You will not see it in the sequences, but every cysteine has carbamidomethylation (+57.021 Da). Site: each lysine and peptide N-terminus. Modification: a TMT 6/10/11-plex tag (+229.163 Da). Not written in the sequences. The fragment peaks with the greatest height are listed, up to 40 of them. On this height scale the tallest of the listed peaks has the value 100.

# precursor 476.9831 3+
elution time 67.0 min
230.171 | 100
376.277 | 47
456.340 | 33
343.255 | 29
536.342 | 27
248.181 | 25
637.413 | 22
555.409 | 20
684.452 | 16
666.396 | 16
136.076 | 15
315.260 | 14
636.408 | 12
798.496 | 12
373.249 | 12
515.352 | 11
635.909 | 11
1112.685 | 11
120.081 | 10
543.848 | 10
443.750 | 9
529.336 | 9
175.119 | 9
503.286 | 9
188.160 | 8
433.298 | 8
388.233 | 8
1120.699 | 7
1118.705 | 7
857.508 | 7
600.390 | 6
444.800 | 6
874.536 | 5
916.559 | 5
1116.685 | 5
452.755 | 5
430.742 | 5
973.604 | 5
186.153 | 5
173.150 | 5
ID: LLVENVRK
Match probability: 0.99
Elemental formula: C59[13C]8H119N15[15N]2O16
Theoretical neutral mass: 1427.9230 Da
Explained intensity: 55%
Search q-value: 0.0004
Residues whose order the peaks leave open: V6-R7
What each peak is: y1 at 376.28; y4^2 at 373.25; y5 at 874.54; y6 at 973.60; y7^2 at 543.85; b1 at 343.26; b2 at 456.34; b3 at 555.41; b4 at 684.45; b5 at 798.50; y2-17 at 515.35; y5-17 at 857.51; a1 at 315.26; intact tag at 230.17

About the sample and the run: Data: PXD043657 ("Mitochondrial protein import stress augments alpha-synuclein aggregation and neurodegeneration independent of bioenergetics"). Source organism: Mus musculus. Conditions of this sample: material: spinal cord, Triton X-100 insoluble fraction; extract: 0.5% Triton X-100 insoluble fraction. Proteolytic enzyme: trypsin. Spectrometer: Orbitrap Fusion Lumos.